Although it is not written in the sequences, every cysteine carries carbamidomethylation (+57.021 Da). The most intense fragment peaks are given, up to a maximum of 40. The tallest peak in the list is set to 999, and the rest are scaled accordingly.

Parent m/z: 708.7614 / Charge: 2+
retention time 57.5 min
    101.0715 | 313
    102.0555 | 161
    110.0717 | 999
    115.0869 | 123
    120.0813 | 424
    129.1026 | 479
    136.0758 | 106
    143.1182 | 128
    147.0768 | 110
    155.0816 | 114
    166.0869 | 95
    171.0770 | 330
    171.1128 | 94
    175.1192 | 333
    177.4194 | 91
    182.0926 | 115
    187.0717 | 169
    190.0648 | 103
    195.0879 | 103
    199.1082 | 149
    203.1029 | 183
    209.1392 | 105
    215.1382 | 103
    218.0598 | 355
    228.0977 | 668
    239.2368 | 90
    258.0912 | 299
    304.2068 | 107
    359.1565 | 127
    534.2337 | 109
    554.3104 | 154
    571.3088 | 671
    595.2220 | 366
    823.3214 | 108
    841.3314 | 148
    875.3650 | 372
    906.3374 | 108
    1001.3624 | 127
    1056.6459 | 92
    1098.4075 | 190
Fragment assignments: 534.2337 y5 | 841.3314 y7 +FC | 1001.3624 y8 +C | 1098.4075 y9 +P | 218.0598 b2 +GC | 823.3214 y7-H2O | 190.0648 a2 | 110.0717 immonium H | 120.0813 immonium F
Best match: GCTPCFCFGHSS (strong, 85%)
Formula: C58H81N17O19S3; Theoretical neutral mass: 1415.5057 Da; Precursor mass error: +1.8 ppm; Explained intensity: 28%; Backbone bonds with an ion: 5 of 11; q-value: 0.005; Protein match: Laminin subunit gamma-1 (LAMC1, P11047); Residues: 491-502; Species: Homo sapiens; Measured neutral mass: 1415.508 Da; Specificity: one end was not made by the enzyme

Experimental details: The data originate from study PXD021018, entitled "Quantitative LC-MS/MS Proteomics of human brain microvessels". The sample derives from Homo sapiens. Experimental condition: material: brain microvessels; extract: tryptic peptides (FASP). Peptides were generated by digestion with trypsin. Acquired on Q Exactive HF with HCD.